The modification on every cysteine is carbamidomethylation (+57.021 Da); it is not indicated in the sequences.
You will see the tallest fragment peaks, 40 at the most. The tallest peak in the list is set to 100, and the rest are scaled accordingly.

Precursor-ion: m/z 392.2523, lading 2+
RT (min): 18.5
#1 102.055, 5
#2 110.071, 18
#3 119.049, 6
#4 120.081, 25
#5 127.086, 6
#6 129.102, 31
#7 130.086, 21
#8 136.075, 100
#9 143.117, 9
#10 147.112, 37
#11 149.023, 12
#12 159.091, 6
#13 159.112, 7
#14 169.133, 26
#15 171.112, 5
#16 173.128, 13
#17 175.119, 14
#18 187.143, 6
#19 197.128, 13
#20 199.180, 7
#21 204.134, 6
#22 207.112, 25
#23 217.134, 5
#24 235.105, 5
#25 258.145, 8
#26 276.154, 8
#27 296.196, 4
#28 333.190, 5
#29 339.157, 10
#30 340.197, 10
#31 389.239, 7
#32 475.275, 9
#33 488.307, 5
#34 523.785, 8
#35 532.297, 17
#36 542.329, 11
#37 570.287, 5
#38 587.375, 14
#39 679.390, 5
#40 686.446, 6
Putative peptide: PVVVLEK - firm, 99%
Modified residues: none | Chemical formula: C37H66N8O10 | Calculated monoisotopic mass: 782.4902 Da | Matched intensity: 34% | Bonds covered: 6 of 6 | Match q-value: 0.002 | Neutral mass: 782.490 Da | Order taken from the database: none
Explained peaks:
m/z 102.055: imm(E)
m/z 129.102: y1-H2O
m/z 130.086: y1-NH3
m/z 147.112: y1
m/z 169.133: a2
m/z 197.128: b2
m/z 258.145: y2-H2O
m/z 276.154: y2
m/z 296.196: b3
m/z 389.239: y3
m/z 488.307: y4
m/z 587.375: y5
m/z 686.446: y6

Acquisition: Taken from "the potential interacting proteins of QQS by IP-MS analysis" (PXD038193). The sample was prepared from Arabidopsis thaliana. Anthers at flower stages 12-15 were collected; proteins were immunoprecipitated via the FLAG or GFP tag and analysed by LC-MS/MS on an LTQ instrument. Conditions of this sample: material: anthers; time: flower stage 12-15; genotype: QQS overexpression (35S:QQS-Flag); extract: anti-FLAG immunoprecipitation. Digestion of the proteins employed trypsin. Spectra from LTQ, fragmentation method HCD.